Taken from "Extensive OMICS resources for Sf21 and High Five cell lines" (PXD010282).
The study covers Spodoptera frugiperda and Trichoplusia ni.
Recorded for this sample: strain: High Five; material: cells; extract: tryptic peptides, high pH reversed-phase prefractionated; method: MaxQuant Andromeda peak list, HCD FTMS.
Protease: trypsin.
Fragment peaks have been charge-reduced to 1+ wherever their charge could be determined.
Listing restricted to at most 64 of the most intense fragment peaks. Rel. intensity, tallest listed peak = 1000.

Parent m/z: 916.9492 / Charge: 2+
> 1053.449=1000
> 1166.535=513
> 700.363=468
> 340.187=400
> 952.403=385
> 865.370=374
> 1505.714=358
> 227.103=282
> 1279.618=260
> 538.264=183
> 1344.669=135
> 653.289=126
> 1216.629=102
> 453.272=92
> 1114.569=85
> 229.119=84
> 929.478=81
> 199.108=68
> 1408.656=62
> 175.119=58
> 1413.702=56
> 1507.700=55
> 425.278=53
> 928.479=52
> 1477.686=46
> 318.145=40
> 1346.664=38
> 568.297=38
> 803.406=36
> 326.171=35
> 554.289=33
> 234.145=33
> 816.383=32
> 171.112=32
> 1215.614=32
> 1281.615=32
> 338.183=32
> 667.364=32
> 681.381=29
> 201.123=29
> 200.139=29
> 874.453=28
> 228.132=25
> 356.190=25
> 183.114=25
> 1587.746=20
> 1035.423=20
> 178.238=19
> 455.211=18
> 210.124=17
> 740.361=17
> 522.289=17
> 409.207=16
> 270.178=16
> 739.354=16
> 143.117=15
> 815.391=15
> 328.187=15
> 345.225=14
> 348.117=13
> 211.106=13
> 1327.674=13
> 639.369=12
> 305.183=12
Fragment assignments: {"y1": 175.119, "int. PE-CO": 199.108, "a2": 201.123, "b2-H2O": 211.106, "int. PE": 227.103, "b2": 229.119, "int. VPE": 326.171, "b3": 328.187, "int. PEL": 340.187, "int. PELI": 453.272, "y4": 538.264, "a6": 639.369, "y5": 653.289, "b6": 667.364, "y7": 865.370, "y8": 952.403, "y9": 1053.449, "y10": 1166.535, "y11": 1279.618, "y12": 1408.656, "y13": 1505.714, "y14-NH3": 1587.746}
Leading candidate: LDVPELITSPDDAYER
Probability correct: 99%
Mods: none
Calculated mass: 1831.8840 Da
Mass error: -0.1 ppm
Matched intensity: 70%
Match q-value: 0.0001
Protein: NADH dehydrogenase [ubiquinone] 1 alpha subcomplex subunit 10, mitochondrial (LOC113494306, A0A7E5VJL3)
Residues: 348-363
Species: Trichoplusia ni
Precursor neutral mass: 1831.884 Da
Order taken from the database: L1-D2, P10-D11, A13-E15